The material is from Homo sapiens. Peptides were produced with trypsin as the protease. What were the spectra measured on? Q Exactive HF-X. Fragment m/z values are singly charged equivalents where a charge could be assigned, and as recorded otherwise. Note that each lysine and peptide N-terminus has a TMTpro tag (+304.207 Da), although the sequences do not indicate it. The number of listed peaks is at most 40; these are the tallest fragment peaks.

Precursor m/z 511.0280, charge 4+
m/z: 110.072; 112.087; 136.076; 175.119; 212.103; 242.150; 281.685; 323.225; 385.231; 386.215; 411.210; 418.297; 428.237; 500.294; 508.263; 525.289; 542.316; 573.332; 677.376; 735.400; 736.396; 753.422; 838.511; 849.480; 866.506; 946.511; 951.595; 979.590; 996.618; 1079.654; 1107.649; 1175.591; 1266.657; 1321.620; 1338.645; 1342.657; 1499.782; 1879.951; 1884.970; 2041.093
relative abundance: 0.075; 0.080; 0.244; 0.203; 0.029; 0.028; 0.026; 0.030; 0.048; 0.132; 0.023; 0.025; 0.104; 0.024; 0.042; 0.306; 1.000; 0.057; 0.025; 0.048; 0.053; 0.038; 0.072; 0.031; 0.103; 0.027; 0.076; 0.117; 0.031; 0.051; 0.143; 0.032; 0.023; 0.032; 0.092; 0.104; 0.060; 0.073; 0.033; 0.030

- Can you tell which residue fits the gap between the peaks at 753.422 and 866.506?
  Measured gap 113.084 versus residue mass 113.084: a match to leucine or isoleucine (L/I).

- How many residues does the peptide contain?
  A total of 13 residues.

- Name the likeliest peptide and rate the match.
  REYLLQYNDPNRR - 0.99

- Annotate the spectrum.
  - 112.09: imm(R-NH3)
- 136.08: imm(Y)
- 175.12: y1
- 212.10: internal PN
- 242.15: internal LQ
- 428.24: y3-NH3
- 525.29: y4-NH3
- 542.32: y4
- 573.33: b2-NH3
- 736.40: b3-NH3
- 753.42: b3
- 838.51: a4
- 849.48: b4-NH3
- 866.51: b4
- 951.60: a5
- 979.59: b5
- 1079.65: a6
- 1107.65: b6
- 1175.59: y9
- 1499.78: b9
- 2041.09: parent